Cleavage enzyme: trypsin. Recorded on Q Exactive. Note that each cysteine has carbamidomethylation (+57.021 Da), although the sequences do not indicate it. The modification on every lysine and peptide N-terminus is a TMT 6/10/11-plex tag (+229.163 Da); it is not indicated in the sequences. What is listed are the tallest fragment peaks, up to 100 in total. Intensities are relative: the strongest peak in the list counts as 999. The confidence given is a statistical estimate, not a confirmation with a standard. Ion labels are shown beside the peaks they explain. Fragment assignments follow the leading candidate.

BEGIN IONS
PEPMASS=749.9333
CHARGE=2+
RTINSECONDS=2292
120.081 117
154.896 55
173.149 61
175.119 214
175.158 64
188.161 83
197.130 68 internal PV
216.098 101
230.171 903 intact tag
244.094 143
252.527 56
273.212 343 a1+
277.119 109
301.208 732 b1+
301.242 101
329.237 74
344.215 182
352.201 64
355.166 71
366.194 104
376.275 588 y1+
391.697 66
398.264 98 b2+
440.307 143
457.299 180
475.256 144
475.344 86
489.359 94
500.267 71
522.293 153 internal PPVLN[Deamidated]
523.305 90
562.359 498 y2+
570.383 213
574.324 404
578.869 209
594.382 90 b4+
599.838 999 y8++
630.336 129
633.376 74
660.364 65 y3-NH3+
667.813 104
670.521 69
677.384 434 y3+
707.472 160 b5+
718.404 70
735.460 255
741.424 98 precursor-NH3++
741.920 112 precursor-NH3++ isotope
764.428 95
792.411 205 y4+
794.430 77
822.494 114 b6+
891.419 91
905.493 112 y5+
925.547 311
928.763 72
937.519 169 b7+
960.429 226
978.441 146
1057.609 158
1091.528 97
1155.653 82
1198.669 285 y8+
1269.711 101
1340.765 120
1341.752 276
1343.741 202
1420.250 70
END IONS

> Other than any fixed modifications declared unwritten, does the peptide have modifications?
Yes, it has deamidation on N6.

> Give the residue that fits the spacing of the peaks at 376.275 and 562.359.
The spacing comes out at 186.084. That corresponds to tryptophan (W), residue mass 186.079.

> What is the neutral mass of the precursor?
By the relation M = (m/z − 1.00728) × 2, M is 1497.852 Da.

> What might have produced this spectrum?
APPVLN[Deamidated]DWK (confidence 0.99)

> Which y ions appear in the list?
y1, y2, y3, y4, y5 and y8.

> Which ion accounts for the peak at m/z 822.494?
The peak at m/z 822.494 is the ion b6+, which here means the first 6 residues (APPVLN), charge 1+.

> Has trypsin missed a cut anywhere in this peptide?
There are none.